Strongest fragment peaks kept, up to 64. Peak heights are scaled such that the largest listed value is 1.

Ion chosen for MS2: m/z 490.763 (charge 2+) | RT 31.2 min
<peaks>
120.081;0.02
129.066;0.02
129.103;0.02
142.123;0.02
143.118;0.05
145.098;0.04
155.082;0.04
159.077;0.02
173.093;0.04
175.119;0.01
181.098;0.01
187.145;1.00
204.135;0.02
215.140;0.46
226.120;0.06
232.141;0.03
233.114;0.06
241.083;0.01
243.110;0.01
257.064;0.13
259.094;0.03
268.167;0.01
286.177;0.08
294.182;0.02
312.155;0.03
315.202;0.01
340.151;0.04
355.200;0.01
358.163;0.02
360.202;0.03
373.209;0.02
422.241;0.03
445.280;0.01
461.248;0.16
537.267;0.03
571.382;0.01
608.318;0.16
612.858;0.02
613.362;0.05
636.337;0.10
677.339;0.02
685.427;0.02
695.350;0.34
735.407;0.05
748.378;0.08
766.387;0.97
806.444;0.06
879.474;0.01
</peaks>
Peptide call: TLASFTQGR, 0.99
Theoretical neutral mass: 979.5087 Da; Share of listed intensity explained: 76%; Bond coverage: 8 of 8; Protein: FK506-binding protein-like (FKBPL, Q9UIM3); Location: 188-196
Ion assignments: 175.119: y(1), 232.141: y(2), 360.202: y(3), 461.248: y(4), 608.318: y(5), 695.350: y(6), 766.387: y(7), 879.474: y(8), 215.140: b(2), 286.177: b(3), 373.209: b(4), 677.339: y(6)-H2O, 748.378: y(7)-H2O, 268.167: b(3)-H2O, 355.200: b(4)-H2O, 187.145: a(2), 159.077: AS internal, 120.081: immonium F

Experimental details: The sample is from Homo sapiens. Fragmentation = HCD.